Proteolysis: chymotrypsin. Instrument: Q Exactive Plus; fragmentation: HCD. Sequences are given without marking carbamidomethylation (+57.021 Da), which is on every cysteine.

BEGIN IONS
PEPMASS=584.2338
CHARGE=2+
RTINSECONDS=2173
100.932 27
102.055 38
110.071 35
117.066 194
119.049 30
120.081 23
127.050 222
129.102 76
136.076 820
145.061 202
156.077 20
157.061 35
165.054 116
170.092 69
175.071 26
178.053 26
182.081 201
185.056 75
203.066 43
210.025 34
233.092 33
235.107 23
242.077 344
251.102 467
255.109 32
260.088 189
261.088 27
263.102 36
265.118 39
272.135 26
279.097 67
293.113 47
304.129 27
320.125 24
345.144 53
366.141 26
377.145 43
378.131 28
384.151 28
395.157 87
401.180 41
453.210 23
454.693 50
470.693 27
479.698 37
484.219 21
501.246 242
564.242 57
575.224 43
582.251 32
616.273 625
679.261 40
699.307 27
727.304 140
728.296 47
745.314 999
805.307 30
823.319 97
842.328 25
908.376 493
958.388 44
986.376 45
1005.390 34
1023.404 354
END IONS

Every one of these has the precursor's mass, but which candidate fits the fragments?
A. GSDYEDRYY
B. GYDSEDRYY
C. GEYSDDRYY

Best fit: A
Matched b and y fragment ions: 12 for A, 7 for B and 6 for C.

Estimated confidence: firm
Peak annotations: 102.055 immonium E, 117.066 a2, 127.050 b2-H2O, 136.076 immonium Y, 145.061 b2, 175.071 int(SD-CO), 182.081 y1, 185.056 int(SD-H2O), 203.066 int(SD), 242.077 b3-H2O, 251.102 int(DY-CO), 260.088 b3, 265.118 int(YE-CO), 272.135 int(DR), 279.097 int(DY), 293.113 int(YE), 345.144 y2, 401.180 int(EDR), 454.693 y6++, 484.219 y3-NH3, 501.246 y3, 564.242 int(YEDR), 575.224 prec-H2O++, 616.273 y4, 727.304 y5-H2O, 745.314 y5, 805.307 b7-H2O, 823.319 b7, 908.376 y6, 958.388 a8, 986.376 b8, 1005.390 y7-H2O, 1023.404 y7